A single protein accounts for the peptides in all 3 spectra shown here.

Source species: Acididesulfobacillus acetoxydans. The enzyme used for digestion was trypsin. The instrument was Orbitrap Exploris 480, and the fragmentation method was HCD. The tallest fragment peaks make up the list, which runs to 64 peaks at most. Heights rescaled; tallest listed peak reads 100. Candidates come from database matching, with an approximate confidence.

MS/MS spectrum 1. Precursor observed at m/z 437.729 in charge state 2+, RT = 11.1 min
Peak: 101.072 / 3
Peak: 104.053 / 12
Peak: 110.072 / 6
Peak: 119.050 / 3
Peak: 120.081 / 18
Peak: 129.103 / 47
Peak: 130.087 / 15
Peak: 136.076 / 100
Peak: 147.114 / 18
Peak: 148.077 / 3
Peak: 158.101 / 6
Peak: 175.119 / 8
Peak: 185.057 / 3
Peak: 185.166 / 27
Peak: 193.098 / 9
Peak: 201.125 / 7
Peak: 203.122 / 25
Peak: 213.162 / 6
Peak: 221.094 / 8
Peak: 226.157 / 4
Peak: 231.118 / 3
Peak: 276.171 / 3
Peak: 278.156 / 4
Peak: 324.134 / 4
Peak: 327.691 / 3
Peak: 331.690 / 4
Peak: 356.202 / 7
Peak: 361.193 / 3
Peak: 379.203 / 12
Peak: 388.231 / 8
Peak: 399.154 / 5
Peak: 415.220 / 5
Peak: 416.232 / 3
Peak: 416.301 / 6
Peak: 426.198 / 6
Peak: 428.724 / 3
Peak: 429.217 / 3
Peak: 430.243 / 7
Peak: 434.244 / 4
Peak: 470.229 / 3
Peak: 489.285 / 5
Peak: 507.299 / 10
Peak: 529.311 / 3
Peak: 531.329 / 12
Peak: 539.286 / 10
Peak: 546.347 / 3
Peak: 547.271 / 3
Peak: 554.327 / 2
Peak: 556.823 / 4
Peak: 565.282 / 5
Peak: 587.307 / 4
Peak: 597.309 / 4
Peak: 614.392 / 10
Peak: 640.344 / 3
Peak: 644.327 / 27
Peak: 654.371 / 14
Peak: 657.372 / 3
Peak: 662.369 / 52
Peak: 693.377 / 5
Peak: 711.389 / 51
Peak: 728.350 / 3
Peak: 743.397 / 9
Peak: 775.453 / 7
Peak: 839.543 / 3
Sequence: YGFKTMK (prob. 0.99)
Fragment ions:
* 147.114 = y_1+ +K
* 278.156 = y_2+ +M
* 379.203 = y_3+ +T
* 507.299 = y_4+ +K
* 654.371 = y_5+ +F
* 327.691 = y_5++
* 711.389 = y_6+ +G
* 356.202 = y_6++
* 221.094 = b_2+ +YG
* 597.309 = b_5+ +FKT
* 728.350 = b_6+ +M
* 129.103 = y_1-H2O+
* 130.087 = y_1-NH3+
* 361.193 = y_3-H2O+
* 489.285 = y_4-H2O+
* 693.377 = y_6-H2O+
* 193.098 = a_2+
* 428.724 = p-H2O++
* 429.217 = p-NH3++
* 276.171 = int(FK)
* 434.244 = int(GFKT)
* 104.053 = imm M
* 120.081 = imm F
* 136.076 = imm Y

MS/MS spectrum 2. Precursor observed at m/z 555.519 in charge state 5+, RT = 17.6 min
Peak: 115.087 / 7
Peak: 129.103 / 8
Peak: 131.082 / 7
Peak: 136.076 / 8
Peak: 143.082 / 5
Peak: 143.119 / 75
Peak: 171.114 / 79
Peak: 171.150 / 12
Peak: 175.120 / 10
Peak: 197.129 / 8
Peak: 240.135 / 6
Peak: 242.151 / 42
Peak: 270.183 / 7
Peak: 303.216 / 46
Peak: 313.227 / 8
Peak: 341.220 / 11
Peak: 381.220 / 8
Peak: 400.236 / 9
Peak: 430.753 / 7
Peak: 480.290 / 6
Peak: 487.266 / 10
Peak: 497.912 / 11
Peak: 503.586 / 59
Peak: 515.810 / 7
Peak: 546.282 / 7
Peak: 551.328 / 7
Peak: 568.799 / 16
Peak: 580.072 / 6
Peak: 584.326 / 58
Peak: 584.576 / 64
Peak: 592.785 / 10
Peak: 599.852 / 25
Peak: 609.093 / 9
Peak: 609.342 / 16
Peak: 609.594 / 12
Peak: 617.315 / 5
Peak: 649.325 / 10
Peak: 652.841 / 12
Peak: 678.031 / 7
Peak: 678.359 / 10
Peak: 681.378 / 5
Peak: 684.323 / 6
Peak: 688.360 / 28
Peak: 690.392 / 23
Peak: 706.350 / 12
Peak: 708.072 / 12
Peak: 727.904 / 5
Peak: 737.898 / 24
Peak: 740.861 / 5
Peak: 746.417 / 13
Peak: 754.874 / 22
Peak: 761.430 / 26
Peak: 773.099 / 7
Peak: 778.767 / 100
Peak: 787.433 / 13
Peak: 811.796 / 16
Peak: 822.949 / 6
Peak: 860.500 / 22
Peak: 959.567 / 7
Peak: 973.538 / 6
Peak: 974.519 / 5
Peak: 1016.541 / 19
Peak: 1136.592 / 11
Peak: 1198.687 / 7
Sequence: VAAVVPDSAHRPIVYPAAVVAGSKDKR (prob. 0.99)
Fragment ions:
* 175.120 = y_1+ +R
* 303.216 = y_2+ +K
* 690.392 = y_6+
* 761.430 = y_7+ +A
* 381.220 = y_7++
* 860.500 = y_8+ +V
* 430.753 = y_8++
* 959.567 = y_9+ +V
* 480.290 = y_9++
* 515.810 = y_10++ +A
* 551.328 = y_11++ +A
* 1198.687 = y_12+ +P
* 599.852 = y_12++
* 400.236 = y_12+++
* 681.378 = y_13++ +Y
* 708.072 = y_20+++
* 746.417 = y_21+++ +D
* 778.767 = y_22+++ +P
* 811.796 = y_23+++ +V
* 171.114 = b_2+ +VA
* 242.151 = b_3+ +A
* 341.220 = b_4+ +V
* 143.119 = a_2+
* 313.227 = a_4+
* 115.087 = int(AA-CO)
* 143.082 = int(AA)
* 197.129 = int(VP)
* 240.135 = int(PAA)
* 270.183 = int(AVV)
* 136.076 = imm Y

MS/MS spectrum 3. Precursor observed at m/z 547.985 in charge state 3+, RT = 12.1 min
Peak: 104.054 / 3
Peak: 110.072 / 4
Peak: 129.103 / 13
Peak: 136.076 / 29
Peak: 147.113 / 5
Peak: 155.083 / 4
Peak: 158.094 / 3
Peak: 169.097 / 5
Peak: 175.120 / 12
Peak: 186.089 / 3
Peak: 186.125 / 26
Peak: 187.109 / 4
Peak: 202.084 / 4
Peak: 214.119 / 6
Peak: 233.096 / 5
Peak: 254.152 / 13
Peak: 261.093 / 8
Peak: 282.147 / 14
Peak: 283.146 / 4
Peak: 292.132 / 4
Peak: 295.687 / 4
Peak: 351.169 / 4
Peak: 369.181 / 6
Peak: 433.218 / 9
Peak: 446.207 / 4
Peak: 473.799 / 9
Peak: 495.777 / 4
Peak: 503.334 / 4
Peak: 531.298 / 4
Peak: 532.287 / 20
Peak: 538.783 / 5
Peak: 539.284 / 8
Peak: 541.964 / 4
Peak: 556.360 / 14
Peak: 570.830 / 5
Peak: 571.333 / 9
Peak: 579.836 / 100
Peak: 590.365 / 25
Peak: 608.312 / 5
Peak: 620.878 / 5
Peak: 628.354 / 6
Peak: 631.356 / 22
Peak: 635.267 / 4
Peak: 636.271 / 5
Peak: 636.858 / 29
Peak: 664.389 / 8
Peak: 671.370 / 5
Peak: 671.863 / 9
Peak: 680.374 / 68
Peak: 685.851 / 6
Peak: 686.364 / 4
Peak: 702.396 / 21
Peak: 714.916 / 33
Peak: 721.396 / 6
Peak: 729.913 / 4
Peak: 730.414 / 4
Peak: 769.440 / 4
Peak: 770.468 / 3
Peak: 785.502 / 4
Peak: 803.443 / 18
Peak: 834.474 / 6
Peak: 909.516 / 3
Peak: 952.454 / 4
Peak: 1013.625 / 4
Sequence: NVTSVQDLTKPGVRK (prob. 0.99)
Fragment ions:
* 147.113 = y_1+ +K
* 556.360 = y_5+
* 785.502 = y_7+ +TK
* 1013.625 = y_9+ +DL
* 571.333 = y_10++ +Q
* 620.878 = y_11++ +V
* 664.389 = y_12++ +S
* 714.916 = y_13++ +T
* 214.119 = b_2+ +NV
* 129.103 = y_1-H2O+
* 186.125 = a_2+

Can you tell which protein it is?
Molybdate-binding periplasmic protein (DEACI_0084, A0A8S0WDQ9).

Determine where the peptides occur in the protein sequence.
NVTSVQDLTKPGVRK (143-157), VAAVVPDSAHRPIVYPAAVVAGSKDKR (227-253), YGFKTMK (274-280).

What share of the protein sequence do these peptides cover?
Together they cover 49 out of 280 residues (18%).